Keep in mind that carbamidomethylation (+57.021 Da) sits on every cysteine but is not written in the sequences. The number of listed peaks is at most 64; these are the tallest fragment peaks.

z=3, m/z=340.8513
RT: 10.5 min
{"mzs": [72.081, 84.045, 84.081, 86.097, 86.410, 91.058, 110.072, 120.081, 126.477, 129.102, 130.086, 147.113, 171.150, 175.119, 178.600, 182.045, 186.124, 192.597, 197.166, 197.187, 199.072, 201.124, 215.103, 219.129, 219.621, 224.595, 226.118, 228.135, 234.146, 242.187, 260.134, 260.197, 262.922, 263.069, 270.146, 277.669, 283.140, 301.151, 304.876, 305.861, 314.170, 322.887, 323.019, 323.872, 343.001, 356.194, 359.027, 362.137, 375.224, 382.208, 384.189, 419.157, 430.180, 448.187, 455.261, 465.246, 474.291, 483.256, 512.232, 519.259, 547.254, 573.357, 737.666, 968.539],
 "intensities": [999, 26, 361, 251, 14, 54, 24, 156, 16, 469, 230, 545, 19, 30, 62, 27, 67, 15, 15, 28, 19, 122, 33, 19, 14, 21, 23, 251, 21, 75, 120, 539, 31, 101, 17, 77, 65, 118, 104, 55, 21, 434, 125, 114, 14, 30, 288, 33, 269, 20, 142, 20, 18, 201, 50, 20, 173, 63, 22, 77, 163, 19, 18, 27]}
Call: GKDM[Oxidation]VVDIK
Match confidence: 0.99
Modifications: oxidation on M4 | Monoisotopic mass: 1019.5321 Da | Precursor mass error: -0.1 ppm | Share of listed intensity explained: 67% | Cleavages seen: 7 of 8 | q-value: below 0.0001 | Source protein: Nuclear movement protein nudC (SMACR_05775, A0A8S8ZL94) | Organism: Sordaria macrospora | Precursor neutral mass: 1019.532 Da | Order not fixed by the main ion series: G1-K2
Fragment assignments: 72.081 (V immonium); 84.081 (K-NH3 immonium); 86.097 (L/I immonium); 129.102 (y1-H2O); 130.086 (y1-NH3); 147.113 (y1); 186.124 (b2); 215.103 (int. VD); 224.595 (b4 2+); 242.187 (y2-H2O); 260.197 (y2); 263.069 (int. DM[Oxidation]); 283.140 (b3-H2O); 301.151 (b3); 314.170 (int. VVD); 362.137 (int. DM[Oxidation]V); 375.224 (y3); 384.189 (b4-CH4SO); 430.180 (b4-H2O); 448.187 (b4); 474.291 (y4); 483.256 (b5-CH4SO); 519.259 (a5); 547.254 (b5); 573.357 (y5)

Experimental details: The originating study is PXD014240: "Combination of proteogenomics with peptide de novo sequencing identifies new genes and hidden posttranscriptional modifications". organism=Sordaria macrospora. Experimental condition: strain: R19027 (wild type); genotype: wild type; genome: PRJNA391581; material: mycelium; time: 7 days; medium: BMM liquid medium; method: trypsin digestion, pH 8. Enzyme: trypsin.